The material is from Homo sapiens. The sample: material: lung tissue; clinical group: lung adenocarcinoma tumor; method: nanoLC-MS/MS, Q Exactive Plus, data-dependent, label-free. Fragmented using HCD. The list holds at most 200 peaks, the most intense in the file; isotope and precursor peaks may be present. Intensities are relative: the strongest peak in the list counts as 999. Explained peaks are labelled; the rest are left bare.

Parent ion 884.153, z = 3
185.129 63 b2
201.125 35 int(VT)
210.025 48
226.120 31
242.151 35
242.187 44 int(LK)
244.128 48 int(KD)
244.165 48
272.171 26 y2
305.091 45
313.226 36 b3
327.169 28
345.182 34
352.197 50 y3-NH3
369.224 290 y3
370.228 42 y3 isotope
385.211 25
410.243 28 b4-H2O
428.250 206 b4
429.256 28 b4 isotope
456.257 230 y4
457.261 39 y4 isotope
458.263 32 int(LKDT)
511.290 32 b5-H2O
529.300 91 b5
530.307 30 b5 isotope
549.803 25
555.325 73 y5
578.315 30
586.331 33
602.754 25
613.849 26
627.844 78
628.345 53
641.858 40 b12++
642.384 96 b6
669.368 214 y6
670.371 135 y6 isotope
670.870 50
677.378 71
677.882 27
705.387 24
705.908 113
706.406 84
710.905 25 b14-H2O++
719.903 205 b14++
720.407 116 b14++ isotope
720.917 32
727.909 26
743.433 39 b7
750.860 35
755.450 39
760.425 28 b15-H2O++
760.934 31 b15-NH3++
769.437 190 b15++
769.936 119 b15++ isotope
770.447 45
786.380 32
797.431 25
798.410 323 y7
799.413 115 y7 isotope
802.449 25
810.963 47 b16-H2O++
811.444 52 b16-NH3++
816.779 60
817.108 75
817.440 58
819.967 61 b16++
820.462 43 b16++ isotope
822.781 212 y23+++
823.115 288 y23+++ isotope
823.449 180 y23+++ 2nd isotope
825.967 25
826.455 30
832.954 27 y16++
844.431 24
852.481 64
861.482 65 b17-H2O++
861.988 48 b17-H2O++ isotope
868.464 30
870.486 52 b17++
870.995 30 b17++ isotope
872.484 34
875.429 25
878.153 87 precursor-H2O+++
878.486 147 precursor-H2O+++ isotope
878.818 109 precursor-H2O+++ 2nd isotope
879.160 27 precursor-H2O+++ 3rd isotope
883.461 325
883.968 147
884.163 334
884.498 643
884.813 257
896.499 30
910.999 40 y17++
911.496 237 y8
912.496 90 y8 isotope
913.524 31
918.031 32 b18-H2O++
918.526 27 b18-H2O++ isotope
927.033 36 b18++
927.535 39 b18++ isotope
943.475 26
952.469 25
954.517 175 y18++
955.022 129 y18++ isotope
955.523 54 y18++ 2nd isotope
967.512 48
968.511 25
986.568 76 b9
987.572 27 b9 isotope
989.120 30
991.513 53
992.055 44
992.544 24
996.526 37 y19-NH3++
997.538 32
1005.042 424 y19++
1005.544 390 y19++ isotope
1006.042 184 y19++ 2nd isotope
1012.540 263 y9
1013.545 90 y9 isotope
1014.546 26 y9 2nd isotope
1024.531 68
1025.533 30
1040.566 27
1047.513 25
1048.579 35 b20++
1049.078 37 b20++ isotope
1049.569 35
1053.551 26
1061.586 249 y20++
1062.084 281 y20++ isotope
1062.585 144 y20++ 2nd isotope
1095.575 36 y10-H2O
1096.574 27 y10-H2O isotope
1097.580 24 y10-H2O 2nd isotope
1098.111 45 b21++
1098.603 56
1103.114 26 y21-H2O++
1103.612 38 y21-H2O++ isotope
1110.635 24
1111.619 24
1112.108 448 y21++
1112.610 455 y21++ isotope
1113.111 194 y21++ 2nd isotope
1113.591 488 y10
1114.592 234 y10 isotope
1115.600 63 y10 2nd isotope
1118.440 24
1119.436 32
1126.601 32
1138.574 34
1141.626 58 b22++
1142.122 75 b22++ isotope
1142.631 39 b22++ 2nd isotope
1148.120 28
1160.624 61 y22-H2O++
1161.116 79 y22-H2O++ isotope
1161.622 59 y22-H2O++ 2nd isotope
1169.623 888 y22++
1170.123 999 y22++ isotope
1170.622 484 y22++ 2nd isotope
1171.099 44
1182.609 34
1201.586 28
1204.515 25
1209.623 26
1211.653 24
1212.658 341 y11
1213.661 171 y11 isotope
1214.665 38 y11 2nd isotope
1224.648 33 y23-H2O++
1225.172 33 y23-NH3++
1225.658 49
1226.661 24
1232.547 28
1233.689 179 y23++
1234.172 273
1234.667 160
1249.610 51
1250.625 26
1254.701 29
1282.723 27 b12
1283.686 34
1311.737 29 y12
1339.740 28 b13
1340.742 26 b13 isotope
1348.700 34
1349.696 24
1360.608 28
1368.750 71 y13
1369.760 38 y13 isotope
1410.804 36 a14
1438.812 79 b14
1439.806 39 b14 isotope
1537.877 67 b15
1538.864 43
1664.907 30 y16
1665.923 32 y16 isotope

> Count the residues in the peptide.
Residue count: 25.

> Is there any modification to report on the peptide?
Nope.

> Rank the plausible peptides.
ALKDTLTSRPAQGVVTTLENVSPPR 99%